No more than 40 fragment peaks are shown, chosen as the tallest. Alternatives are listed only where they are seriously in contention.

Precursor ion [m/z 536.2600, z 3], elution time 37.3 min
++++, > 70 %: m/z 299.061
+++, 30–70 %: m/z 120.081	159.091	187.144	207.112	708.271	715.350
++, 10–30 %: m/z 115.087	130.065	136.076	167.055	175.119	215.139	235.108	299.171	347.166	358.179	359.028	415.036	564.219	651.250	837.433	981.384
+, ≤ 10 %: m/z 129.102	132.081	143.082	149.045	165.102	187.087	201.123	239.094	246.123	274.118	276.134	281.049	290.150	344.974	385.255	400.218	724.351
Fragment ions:
175.119	y1 +R
347.166	y3 +GD
564.219	y5 +GC(+57.02)
651.250	y6 +S
708.271	y7 +G
981.384	y9 +SW
215.139	b2 +TL
400.218	b4 +QG
187.144	a2
299.171	int LQG
159.091	immonium W
Ranking: {"TLQGIISWGSGC(+57.02)GDR": "high, 99%"}
Modifications: carbamidomethylation on C12
Chemical formula: C67H107N21O23S
Calculated monoisotopic mass: 1605.7569 Da
Error: +0.8 ppm
Explained intensity: 34%
Species: Homo sapiens
Neutral mass: 1605.758 Da
Order taken from the database: T1-L2, Q3-G4, S7-W8, G11-C12, G13-D14

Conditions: Sampled organism(s): Homo sapiens. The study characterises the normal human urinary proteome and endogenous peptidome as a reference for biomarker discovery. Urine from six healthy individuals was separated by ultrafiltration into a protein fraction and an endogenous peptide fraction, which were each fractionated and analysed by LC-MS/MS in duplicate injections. Conditions of this sample: material: urine; clinical group: healthy; extract: protein fraction (ultrafiltration retentate, digested); fraction: fraction 3-5; method: LC-MS/MS, Q Exactive. Fragmentation was done with HCD.